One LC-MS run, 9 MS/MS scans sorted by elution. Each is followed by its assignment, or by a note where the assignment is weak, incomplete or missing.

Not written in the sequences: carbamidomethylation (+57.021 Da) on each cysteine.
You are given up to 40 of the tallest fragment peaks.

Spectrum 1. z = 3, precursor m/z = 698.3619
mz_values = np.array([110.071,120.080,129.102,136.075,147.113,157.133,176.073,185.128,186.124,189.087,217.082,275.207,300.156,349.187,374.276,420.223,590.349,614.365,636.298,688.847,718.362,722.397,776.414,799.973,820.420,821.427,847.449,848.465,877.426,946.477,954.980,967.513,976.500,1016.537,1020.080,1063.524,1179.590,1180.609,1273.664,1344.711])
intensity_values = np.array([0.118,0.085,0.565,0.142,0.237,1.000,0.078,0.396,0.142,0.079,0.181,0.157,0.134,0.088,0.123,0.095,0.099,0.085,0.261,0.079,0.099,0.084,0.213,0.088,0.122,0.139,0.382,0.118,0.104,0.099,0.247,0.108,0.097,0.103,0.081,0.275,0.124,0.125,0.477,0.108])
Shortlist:
  AIDTYGKAPISEADATDVKK (99%)
PTMs: none
Calculated mass: 2092.0688 Da
Fragment assignments:
147.113,y1
275.207,y2
374.276,y3
590.349,y5
776.414,y7
847.449,y8
976.500,y9
1063.524,y10
1273.664,y12
1344.711,y13
954.980,y18 2+
185.128,b2
300.156,b3
820.420,b8
129.102,y1-H2O
157.133,a2
186.124,internal-GK
189.087,internal-DT-CO
217.082,internal-DT
349.187,internal-YGK
420.223,internal-YGKA
136.075,Imm-Y

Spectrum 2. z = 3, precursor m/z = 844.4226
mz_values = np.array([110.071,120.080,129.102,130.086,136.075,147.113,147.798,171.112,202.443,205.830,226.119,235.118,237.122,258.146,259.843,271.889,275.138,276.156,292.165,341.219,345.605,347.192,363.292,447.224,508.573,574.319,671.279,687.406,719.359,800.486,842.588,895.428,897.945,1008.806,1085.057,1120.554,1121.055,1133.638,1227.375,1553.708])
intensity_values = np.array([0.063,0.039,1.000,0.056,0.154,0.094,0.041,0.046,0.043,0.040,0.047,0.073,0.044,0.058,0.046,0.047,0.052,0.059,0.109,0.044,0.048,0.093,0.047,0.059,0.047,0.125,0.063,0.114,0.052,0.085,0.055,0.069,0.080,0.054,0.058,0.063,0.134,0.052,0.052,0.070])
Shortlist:
  YKPTFTPHVDCGDNVIIINAEK (90%)
PTMs: only the fixed ones
Calculated mass: 2530.2526 Da
Protein: Large ribosomal subunit protein uL13 (rplM, A0A0H5AZI5)
Fragment assignments:
147.113,y1
276.156,y2
347.192,y3
574.319,y5
687.406,y6
800.486,y7
1120.554,y20 2+
292.165,b2
129.102,y1-H2O
130.086,y1-NH3
258.146,y2-H2O
275.138,b2-NH3
237.122,b4-NH3 2+
341.219,internal-IIN
447.224,internal-PTFT
110.071,Imm-H
120.080,Imm-F
136.075,Imm-Y
1121.055,y20 2+ isotope

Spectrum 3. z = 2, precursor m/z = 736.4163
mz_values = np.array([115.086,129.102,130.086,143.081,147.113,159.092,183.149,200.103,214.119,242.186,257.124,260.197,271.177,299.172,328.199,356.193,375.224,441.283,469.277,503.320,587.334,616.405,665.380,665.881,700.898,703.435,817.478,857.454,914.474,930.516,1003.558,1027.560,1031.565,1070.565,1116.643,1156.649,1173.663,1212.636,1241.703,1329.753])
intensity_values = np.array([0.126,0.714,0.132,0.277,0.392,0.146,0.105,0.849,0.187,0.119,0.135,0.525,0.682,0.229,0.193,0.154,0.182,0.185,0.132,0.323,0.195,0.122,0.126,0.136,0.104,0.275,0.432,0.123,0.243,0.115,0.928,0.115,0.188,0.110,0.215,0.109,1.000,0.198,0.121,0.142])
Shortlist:
  AAGVGLWNSIKDLK (50%)
  AAGVGIWNSIKDLK (50%)
Mass alone cannot separate the I and L versions.
Fragment assignments (first sequence):
147.113,y1
260.197,y2
375.224,y3
503.320,y4
616.405,y5
703.435,y6
817.478,y7
1003.558,y8
1116.643,y9
1173.663,y10
587.334,y10 2+
1329.753,y12
665.380,y12 2+
700.898,y13 2+
143.081,b2
200.103,b3
299.172,b4
356.193,b5
469.277,b6
1212.636,b12
129.102,y1-H2O
130.086,y1-NH3
242.186,y2-H2O
115.086,a2
271.177,a4
328.199,a5
441.283,a6
214.119,internal-GVG
159.092,Imm-W
665.881,y12 2+ isotope

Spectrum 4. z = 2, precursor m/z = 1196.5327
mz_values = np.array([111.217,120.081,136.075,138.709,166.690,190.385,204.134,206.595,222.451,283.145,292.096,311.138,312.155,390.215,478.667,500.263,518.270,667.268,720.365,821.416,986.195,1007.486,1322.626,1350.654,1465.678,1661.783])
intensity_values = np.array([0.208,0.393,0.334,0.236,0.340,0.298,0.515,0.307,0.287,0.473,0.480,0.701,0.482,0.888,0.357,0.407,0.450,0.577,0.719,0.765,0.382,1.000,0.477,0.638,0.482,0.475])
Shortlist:
  FYESGM(+15.99)PVDGSQAWTTTQWGK (99%)
PTMs: oxidation on M6
Calculated mass: 2391.0478 Da
Fragment assignments:
204.134,y2
390.215,y3
518.270,y4
720.365,y6
821.416,y7
1007.486,y8
1350.654,y12
1465.678,y13
1661.783,y15
311.138,b2
500.263,y4-H2O
667.268,b6-CH4SO
283.145,a2
292.096,internal-SGM(+15.99)
312.155,internal-PVD
120.081,Imm-F
136.075,Imm-Y

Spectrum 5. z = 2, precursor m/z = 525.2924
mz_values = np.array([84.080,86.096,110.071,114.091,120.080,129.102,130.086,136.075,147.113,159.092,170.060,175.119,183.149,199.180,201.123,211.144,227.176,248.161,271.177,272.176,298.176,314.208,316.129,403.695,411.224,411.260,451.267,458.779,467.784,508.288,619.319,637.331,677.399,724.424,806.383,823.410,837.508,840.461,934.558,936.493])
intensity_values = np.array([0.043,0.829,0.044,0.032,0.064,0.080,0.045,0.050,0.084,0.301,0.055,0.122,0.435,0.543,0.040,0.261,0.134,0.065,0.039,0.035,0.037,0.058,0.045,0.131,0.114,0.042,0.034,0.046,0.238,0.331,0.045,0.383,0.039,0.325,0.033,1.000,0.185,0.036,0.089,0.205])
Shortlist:
  ILWEGYIR (99%)
PTMs: none
Calculated mass: 1048.5706 Da
Fragment assignments:
175.119,y1
451.267,y3
508.288,y4
637.331,y5
823.410,y6
936.493,y7
227.176,b2
271.177,y2-NH3
619.319,y5-H2O
806.383,y6-NH3
403.695,y6-NH3 2+
199.180,a2
316.129,internal-WE
86.096,Imm-L/I
136.075,Imm-Y
159.092,Imm-W

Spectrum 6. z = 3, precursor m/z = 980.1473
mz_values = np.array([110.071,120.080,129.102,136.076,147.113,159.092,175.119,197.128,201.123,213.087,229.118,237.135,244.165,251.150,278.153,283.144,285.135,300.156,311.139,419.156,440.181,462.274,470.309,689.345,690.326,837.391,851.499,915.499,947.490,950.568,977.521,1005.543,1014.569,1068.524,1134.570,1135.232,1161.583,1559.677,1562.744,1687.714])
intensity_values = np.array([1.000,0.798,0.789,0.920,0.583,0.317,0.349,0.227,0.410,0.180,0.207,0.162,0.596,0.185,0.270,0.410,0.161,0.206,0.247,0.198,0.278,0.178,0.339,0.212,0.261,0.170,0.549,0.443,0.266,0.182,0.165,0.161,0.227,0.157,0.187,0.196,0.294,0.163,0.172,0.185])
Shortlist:
  DLAWIALHGPMGSPDPM(+15.99)QTNQSIAIMK (85%)
PTMs: oxidation on M17
Calculated mass: 2937.4187 Da
Fragment assignments:
147.113,y1
278.153,y2
462.274,y4
1005.543,y9
689.345,y12 2+
229.118,b2
300.156,b3
977.521,b9
129.102,y1-H2O
201.123,a2
110.071,Imm-H
159.092,Imm-W

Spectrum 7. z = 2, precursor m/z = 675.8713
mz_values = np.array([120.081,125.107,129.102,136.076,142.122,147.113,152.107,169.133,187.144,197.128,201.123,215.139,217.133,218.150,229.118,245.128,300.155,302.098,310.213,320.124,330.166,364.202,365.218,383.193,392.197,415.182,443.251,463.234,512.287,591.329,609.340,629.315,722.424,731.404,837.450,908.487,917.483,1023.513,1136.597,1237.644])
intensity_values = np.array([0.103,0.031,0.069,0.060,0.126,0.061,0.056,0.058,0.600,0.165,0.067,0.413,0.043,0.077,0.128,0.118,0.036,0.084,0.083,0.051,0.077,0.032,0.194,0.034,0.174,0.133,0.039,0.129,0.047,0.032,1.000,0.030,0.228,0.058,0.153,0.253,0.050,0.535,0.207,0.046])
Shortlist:
  LTIDADIPFFAK (99%)
PTMs: none
Calculated mass: 1349.7231 Da
Fragment assignments:
147.113,y1
218.150,y2
365.218,y3
512.287,y4
609.340,y5
722.424,y6
837.450,y7
908.487,y8
1023.513,y9
1136.597,y10
1237.644,y11
215.139,b2
443.251,b4
629.315,b6
129.102,y1-H2O
201.123,y2-NH3
197.128,b2-H2O
310.213,b3-H2O
187.144,a2
217.133,internal-PF-CO
229.118,internal-ID
245.128,internal-PF
300.155,internal-IDA
302.098,internal-DAD
330.166,internal-TID
392.197,internal-PFF
415.182,internal-IDAD
463.234,internal-PFFA
120.081,Imm-F

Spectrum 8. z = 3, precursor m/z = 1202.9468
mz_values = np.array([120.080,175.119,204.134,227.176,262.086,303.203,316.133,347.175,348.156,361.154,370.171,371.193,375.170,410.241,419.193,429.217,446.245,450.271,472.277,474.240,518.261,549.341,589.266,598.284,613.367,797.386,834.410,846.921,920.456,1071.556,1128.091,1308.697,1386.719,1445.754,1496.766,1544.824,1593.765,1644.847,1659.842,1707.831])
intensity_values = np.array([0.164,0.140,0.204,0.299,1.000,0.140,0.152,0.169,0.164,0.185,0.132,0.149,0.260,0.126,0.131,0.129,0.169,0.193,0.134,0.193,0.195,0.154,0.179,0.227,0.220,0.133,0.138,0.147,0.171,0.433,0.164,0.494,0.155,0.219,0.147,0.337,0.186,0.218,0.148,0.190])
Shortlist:
  GGM(+15.99)IVDVFGIEAFLPGSQIDVHPIRDYDVFVGK (90%)
PTMs: oxidation on M3
Calculated mass: 3605.8228 Da
Fragment assignments:
204.134,y2
303.203,y3
450.271,y4
549.341,y5
1308.697,y11
1445.754,y12
1544.824,y13
1659.842,y14
1071.556,y19 2+
1128.091,y20 2+
1386.719,y25 2+
262.086,b3
375.170,b4
474.240,b5
589.266,b6
410.241,b5-CH4SO
347.175,a4
446.245,a5
348.156,internal-EAF
370.171,internal-PGSQ
371.193,internal-GIEA
419.193,internal-DVFG
598.284,internal-PGSQID
120.080,Imm-F

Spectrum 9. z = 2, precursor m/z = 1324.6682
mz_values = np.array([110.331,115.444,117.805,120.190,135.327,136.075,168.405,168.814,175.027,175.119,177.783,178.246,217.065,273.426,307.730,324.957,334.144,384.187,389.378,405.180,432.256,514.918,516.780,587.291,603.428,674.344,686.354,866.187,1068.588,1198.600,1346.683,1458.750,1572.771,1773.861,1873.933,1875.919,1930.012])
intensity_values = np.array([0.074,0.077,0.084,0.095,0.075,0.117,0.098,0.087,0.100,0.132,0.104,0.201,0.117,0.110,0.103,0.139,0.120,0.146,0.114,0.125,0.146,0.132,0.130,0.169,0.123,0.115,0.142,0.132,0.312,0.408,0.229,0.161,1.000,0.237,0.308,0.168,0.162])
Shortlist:
  VASM(+15.99)VASITSLPEYDSFFAALGISR (90%)
PTMs: oxidation on M4
Calculated mass: 2647.3204 Da
Fragment assignments:
175.119,y1
432.256,y4
1068.588,y10
1346.683,y12
1572.771,y14
1873.933,y17
405.180,b4
334.144,internal-SM(+15.99)V
136.075,Imm-Y

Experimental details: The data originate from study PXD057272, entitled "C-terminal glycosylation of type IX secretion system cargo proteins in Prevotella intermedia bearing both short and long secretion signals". Organism: Prevotella intermedia ATCC 25611 = DSM 20706. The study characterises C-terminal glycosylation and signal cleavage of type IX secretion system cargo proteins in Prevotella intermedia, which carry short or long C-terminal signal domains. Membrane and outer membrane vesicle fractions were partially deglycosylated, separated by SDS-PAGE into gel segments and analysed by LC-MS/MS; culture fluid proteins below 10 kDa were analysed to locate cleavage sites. Sample details: strain: ATCC 25611; medium: brain-heart infusion and tryptic soy broth with hemin, vitamin K and cysteine; time: 24 h growth. The protease used was trypsin. Instrument: Orbitrap Fusion Lumos.